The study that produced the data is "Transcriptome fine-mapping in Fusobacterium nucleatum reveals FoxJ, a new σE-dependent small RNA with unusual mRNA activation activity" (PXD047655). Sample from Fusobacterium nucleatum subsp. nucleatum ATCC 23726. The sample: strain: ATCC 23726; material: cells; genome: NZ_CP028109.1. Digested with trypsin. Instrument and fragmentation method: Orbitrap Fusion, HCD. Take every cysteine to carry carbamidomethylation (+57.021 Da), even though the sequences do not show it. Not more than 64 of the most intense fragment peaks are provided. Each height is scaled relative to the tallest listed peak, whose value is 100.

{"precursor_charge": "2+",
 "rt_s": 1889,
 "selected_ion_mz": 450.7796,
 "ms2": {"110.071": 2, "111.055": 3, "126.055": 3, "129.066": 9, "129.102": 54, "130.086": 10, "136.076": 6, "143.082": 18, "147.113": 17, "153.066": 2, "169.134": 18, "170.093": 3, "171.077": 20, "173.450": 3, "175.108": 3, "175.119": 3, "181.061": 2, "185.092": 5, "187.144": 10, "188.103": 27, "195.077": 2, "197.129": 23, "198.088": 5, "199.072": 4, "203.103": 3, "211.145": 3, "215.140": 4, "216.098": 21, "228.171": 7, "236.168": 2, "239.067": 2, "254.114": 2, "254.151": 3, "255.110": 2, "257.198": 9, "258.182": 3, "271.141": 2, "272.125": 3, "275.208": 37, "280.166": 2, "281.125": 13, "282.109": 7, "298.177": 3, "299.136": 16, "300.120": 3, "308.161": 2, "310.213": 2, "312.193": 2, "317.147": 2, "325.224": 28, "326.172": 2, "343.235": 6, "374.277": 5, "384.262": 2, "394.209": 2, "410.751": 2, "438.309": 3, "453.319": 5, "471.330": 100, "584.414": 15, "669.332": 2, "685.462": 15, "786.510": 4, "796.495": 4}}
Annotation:
y1 +K	147.113
y2 +K	275.208
y3 +V	374.277
y4 +P	471.330
y4 2+	236.168
y5 +I	584.414
y6 +T	685.462
y6 2+	343.235
y7 +T	786.510
b2 +NT	216.098
b3 +T	317.147
y1-H2O	129.102
y1-NH3	130.086
y2-H2O	257.198
y2-NH3	258.182
y4-H2O	453.319
b2-H2O	198.088
b2-NH3	199.072
b3-H2O	299.136
b3-NH3	300.120
a2	188.103
int. PV-CO	169.134
int. TT-CO	175.108
int. TT-H2O	185.092
int. TI-CO	187.144
int. PV	197.129
int. TT	203.103
int. IP	211.145
int. TI	215.140
int. VK	228.171
int. IPV	310.213
int. TIP	312.193
int. PVK	325.224
int. IPVK	438.309
Best match: NTTIPVKK
Conf.: 99%
Modified residues: none | Monoisotopic mass: 899.5440 Da | Matched intensity: 79% | Bond coverage: 7 of 7 | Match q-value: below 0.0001 | Protein: Chaperone protein DnaK (dnaK, Q8RH05) | Precursor neutral mass: 899.545 Da | Residues whose order the peaks leave open: none